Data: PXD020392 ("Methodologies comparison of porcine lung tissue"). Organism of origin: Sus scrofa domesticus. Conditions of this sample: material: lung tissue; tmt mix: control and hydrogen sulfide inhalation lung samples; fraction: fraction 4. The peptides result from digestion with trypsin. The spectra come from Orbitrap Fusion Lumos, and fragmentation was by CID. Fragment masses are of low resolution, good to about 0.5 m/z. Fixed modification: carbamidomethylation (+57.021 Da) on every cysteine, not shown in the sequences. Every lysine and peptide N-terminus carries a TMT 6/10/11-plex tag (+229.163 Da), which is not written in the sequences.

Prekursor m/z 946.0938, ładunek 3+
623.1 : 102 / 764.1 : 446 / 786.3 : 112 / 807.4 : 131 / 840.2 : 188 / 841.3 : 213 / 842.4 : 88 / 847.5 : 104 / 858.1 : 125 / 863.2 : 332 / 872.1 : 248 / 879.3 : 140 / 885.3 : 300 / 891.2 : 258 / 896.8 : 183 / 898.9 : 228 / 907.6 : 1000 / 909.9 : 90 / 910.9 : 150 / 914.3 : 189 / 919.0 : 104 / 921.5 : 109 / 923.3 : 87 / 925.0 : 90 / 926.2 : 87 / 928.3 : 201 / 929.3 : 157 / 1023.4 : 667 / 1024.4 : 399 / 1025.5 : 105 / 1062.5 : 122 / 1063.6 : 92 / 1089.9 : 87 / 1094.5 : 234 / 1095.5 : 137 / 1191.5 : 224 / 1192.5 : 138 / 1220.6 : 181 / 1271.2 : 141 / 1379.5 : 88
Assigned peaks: y9 (1023.4); y10 (1094.5); b5 (786.3); b7 (1062.5); b8 (1191.5); b10 (1379.5); b11(2+) (764.1); b12(2+) (807.4); b13(2+) (872.1); b14(2+) (907.6); b18(2+) (1089.9); b13-18(2+) (863.2); y9 iso1 (1024.4); b7 iso1 (1063.6); y10 iso1 (1095.5); b8 iso1 (1192.5)
Best hit: NPTDEYLEGMM[Oxidation]SEAPGPINFTMF
Match confidence: 60%
Alternative assignments: NPTDEYLEGM[Oxidation]MSEAPGPINFTMF (30%)
The peaks do not settle the modification site.